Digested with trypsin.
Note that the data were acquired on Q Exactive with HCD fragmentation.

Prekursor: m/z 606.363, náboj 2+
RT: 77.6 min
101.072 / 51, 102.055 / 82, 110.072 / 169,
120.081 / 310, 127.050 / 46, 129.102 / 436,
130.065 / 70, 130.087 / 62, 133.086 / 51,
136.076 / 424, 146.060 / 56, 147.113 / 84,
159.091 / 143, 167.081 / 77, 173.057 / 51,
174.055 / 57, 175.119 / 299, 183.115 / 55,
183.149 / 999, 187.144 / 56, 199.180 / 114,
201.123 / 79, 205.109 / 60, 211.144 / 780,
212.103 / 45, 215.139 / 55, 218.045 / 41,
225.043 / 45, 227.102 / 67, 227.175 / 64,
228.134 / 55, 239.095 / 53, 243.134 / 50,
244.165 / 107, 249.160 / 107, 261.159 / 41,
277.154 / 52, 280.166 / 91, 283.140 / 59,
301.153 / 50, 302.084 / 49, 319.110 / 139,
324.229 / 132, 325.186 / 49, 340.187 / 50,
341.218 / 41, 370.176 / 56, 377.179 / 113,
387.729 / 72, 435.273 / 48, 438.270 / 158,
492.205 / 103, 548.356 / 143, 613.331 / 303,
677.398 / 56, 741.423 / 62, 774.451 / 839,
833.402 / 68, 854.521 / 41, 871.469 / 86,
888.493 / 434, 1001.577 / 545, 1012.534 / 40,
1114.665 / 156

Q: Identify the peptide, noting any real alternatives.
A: PLLNPELFLR
Probability: 99%
Also possible: none found

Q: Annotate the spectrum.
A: 102.055 -> immonium E, 120.081 -> immonium F, 175.119 -> y1, 183.149 -> a2, 199.180 -> int LL-28, 211.144 -> b2, 212.103 -> int NP, 215.139 -> int EL-28, 227.102 -> int PE, 227.175 -> int LL, 228.134 -> int LN, 243.134 -> int EL, 261.159 -> int LF, 324.229 -> b3, 325.186 -> int LNP, 340.187 -> int PEL, 341.218 -> int LLN, 387.729 -> y6(2+), 435.273 -> y3, 438.270 -> b4, 548.356 -> y4, 677.398 -> y5, 774.451 -> y6, 871.469 -> y7-17, 888.493 -> y7, 1001.577 -> y8, 1114.665 -> y9